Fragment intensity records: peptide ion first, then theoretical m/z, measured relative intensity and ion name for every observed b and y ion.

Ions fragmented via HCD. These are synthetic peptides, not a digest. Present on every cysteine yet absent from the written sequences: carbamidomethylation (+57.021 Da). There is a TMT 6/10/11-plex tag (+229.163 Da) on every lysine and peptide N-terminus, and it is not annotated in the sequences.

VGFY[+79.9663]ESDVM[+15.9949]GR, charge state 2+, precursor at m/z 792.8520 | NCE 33
mz:175.119 | abundance:260 | ion:y1
mz:232.140 | abundance:240 | ion:y2
mz:329.239 | abundance:999 | ion:b1
mz:379.176 | abundance:70 | ion:y3
mz:386.260 | abundance:260 | ion:b2
mz:478.244 | abundance:509 | ion:y4
mz:533.328 | abundance:160 | ion:b3
mz:593.271 | abundance:20 | ion:y5
mz:680.303 | abundance:80 | ion:y6
mz:776.358 | abundance:100 | ion:b4
mz:809.346 | abundance:30 | ion:y7
mz:905.401 | abundance:120 | ion:b5
mz:992.433 | abundance:20 | ion:b6
mz:1052.375 | abundance:20 | ion:y8
mz:1107.460 | abundance:430 | ion:b7
mz:1199.444 | abundance:20 | ion:y9
mz:1206.528 | abundance:120 | ion:b8
mz:1256.465 | abundance:100 | ion:y10
mz:1410.585 | abundance:30 | ion:b10

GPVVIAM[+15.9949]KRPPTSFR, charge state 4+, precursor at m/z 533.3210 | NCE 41
mz:175.119 | abundance:659 | ion:y1
mz:287.192 | abundance:430 | ion:b1
mz:304.164 | abundance:40 | ion:y5(2+)
mz:322.187 | abundance:50 | ion:y2
mz:352.690 | abundance:150 | ion:y6(2+)
mz:384.244 | abundance:70 | ion:b2
mz:406.582 | abundance:200 | ion:y8(3+)
mz:409.219 | abundance:70 | ion:y3
mz:430.741 | abundance:60 | ion:y7(2+)
mz:476.304 | abundance:30 | ion:b9(3+)
mz:483.313 | abundance:979 | ion:b3
mz:510.267 | abundance:40 | ion:y4
mz:574.688 | abundance:30 | ion:b12(3+)
mz:582.381 | abundance:999 | ion:b4
mz:603.699 | abundance:60 | ion:b13(3+)
mz:607.320 | abundance:160 | ion:y5
mz:609.369 | abundance:50 | ion:y8(2+)
mz:615.364 | abundance:40 | ion:y14(3+)
mz:635.901 | abundance:20 | ion:b8(2+)
mz:652.722 | abundance:30 | ion:b14(3+)
mz:695.465 | abundance:140 | ion:b5
mz:704.373 | abundance:599 | ion:y6
mz:766.502 | abundance:50 | ion:b6

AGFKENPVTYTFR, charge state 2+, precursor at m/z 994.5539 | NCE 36
mz:175.119 | abundance:999 | ion:y1
mz:301.207 | abundance:440 | ion:b1
mz:322.187 | abundance:220 | ion:y2
mz:358.229 | abundance:310 | ion:b2
mz:423.235 | abundance:210 | ion:y3
mz:505.297 | abundance:250 | ion:b3
mz:553.324 | abundance:669 | ion:b6(2+)
mz:586.298 | abundance:280 | ion:y4
mz:601.850 | abundance:360 | ion:b7(2+)
mz:651.385 | abundance:629 | ion:b8(2+)
mz:687.346 | abundance:310 | ion:y5
mz:701.908 | abundance:669 | ion:b9(2+)
mz:783.440 | abundance:400 | ion:b10(2+)
mz:786.414 | abundance:90 | ion:y6
mz:815.943 | abundance:230 | ion:y11(2+)
mz:833.964 | abundance:480 | ion:b11(2+)
mz:844.454 | abundance:480 | ion:y12(2+)
mz:883.467 | abundance:839 | ion:y7
mz:907.498 | abundance:320 | ion:b12(2+)
mz:991.598 | abundance:390 | ion:b5
mz:997.510 | abundance:859 | ion:y8
mz:1105.641 | abundance:869 | ion:b6
mz:1126.553 | abundance:390 | ion:y9
mz:1202.693 | abundance:280 | ion:b7
mz:1301.762 | abundance:240 | ion:b8
mz:1402.809 | abundance:180 | ion:b9
mz:1483.811 | abundance:140 | ion:y10
mz:1630.879 | abundance:120 | ion:y11
mz:1687.901 | abundance:220 | ion:y12
mz:1813.989 | abundance:250 | ion:b12

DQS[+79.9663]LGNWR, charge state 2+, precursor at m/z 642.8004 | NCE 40
mz:175.119 | abundance:999 | ion:y1
mz:345.197 | abundance:959 | ion:b1
mz:361.198 | abundance:280 | ion:y2
mz:473.256 | abundance:330 | ion:b2
mz:475.241 | abundance:130 | ion:y3
mz:532.263 | abundance:230 | ion:y4
mz:645.347 | abundance:320 | ion:y5
mz:924.403 | abundance:50 | ion:b6

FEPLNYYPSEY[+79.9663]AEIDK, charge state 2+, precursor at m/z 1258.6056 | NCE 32
mz:376.276 | abundance:909 | ion:y1
mz:377.239 | abundance:230 | ion:b1
mz:491.303 | abundance:210 | ion:y2
mz:506.281 | abundance:999 | ion:b2
mz:603.334 | abundance:50 | ion:b3
mz:604.387 | abundance:180 | ion:y3
mz:716.418 | abundance:200 | ion:b4
mz:733.429 | abundance:120 | ion:y4
mz:804.466 | abundance:70 | ion:y5
mz:830.461 | abundance:340 | ion:b5
mz:993.524 | abundance:470 | ion:b6
mz:1005.969 | abundance:40 | ion:y14(2+)
mz:1047.496 | abundance:80 | ion:y6
mz:1156.588 | abundance:659 | ion:b7
mz:1263.571 | abundance:110 | ion:y8
mz:1360.624 | abundance:609 | ion:y9
mz:1469.715 | abundance:60 | ion:b10
mz:1523.687 | abundance:150 | ion:y10
mz:1686.750 | abundance:80 | ion:y11
mz:1913.877 | abundance:40 | ion:y13

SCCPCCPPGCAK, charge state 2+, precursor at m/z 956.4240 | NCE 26
mz:317.202 | abundance:80 | ion:b1
mz:376.276 | abundance:110 | ion:y1
mz:447.313 | abundance:70 | ion:y2
mz:477.233 | abundance:90 | ion:b2
mz:607.344 | abundance:80 | ion:y3
mz:637.264 | abundance:390 | ion:b3
mz:664.365 | abundance:70 | ion:y4
mz:761.418 | abundance:130 | ion:y5
mz:798.327 | abundance:50 | ion:y11(2+)
mz:858.471 | abundance:999 | ion:y6
mz:894.347 | abundance:160 | ion:b5
mz:1018.501 | abundance:130 | ion:y7
mz:1054.378 | abundance:869 | ion:b6
mz:1151.430 | abundance:70 | ion:b7
mz:1178.532 | abundance:40 | ion:y8
mz:1275.585 | abundance:549 | ion:y9
mz:1305.505 | abundance:50 | ion:b9
mz:1435.615 | abundance:90 | ion:y10
mz:1465.535 | abundance:70 | ion:b10
mz:1536.572 | abundance:90 | ion:b11
mz:1595.646 | abundance:40 | ion:y11